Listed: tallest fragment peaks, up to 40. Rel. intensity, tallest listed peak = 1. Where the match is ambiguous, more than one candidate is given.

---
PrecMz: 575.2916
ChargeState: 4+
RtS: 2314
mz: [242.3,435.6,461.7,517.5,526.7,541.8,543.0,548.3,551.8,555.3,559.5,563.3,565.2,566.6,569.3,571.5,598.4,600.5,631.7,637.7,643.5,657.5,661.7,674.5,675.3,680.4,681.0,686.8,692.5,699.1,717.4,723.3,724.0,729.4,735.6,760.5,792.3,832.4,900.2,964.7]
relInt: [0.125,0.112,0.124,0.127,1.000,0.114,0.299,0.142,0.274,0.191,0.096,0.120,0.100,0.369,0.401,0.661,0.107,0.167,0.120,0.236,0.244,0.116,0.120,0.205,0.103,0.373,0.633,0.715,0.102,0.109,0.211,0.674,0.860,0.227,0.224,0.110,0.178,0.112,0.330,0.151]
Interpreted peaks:
- 517.5: y4
- 760.5: y6
- 559.5: y9^2
- 461.7: y11^3
- 735.6: y12^2
- 792.3: y13^2
- 900.2: y15^2
- 600.5: y15^3
- 964.7: y16^2
- 643.5: y16^3
- 686.8: y17^3
- 242.3: b2
- 569.3: b5-H2O
Candidates:
  IQEESELSHKEEVDKLQEK 99%
Chemical formula: C97H160N26O38; Theoretical neutral mass: 2297.1387 Da; Bond coverage: 9 of 18; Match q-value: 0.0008; Observed mass: 2297.137 Da; Stretches of unproven order: I1-Q2, S5-E6, H9-K10, E11-V13, D14-K15, L16-K19

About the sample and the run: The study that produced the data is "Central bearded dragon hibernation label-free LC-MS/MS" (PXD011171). This sample is of Pogona vitticeps origin. The protein sample was treated with trypsin for digestion. Spectra were acquired on Orbitrap Fusion Lumos. Expect fragment mass errors of up to 0.5 m/z.